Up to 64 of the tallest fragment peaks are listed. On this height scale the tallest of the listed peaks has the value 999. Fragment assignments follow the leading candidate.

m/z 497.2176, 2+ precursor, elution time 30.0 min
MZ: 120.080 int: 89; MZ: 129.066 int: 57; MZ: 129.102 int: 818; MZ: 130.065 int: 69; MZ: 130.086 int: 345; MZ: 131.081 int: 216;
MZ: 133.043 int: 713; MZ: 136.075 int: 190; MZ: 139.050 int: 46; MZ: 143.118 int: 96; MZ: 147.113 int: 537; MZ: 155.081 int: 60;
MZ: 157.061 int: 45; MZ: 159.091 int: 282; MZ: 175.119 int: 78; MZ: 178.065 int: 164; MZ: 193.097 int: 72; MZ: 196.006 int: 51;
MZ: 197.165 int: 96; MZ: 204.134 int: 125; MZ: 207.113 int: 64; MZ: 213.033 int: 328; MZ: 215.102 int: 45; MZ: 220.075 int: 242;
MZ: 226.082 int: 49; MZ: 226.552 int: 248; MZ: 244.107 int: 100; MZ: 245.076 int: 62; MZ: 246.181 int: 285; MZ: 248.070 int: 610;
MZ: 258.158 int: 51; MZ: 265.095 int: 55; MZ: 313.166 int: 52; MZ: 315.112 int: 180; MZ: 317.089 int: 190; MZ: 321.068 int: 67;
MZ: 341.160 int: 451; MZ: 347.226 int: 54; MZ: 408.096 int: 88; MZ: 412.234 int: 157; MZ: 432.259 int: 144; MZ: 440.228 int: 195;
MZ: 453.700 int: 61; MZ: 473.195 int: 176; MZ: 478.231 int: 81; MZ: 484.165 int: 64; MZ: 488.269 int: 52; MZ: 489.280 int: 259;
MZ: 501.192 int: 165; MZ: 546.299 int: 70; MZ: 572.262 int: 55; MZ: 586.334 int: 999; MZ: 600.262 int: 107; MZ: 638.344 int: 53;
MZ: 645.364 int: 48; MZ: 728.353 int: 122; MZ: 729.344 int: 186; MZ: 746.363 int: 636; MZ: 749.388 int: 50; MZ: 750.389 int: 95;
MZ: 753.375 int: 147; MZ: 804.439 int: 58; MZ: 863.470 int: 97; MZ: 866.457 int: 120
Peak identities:
129.102 y1-H2O
130.086 y1-NH3
133.043 Imm-C(cam)
147.113 y1
155.081 int(PG)
159.091 Imm-W
220.075 a2
244.107 int(GW)
246.181 y2
248.070 b2
315.112 int(C(cam)PG)
321.068 int(C(cam)C(cam))
341.160 int(PGW)
408.096 b3
432.259 y3
440.228 int(PGWV)
453.700 y7²⁺
489.280 y4
501.192 int(C(cam)PGW)
586.334 y5
729.344 y6-NH3
746.363 y6
Putative peptide: SC(cam)C(cam)PGWVK
Confidence in the match: 99%
Error: -0.2 ppm
Share of listed intensity explained: 64%
Bonds covered: 7 of 7
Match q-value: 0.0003
Cleavage: one end was not made by the enzyme
Residues the ladder does not order: none

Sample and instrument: The analysed material came from Fervidobacterium changbaicum. Recorded for this sample: strain: CBS-1; genome: CP026721. Enzyme: trypsin. Which instrument? Orbitrap Exploris 480.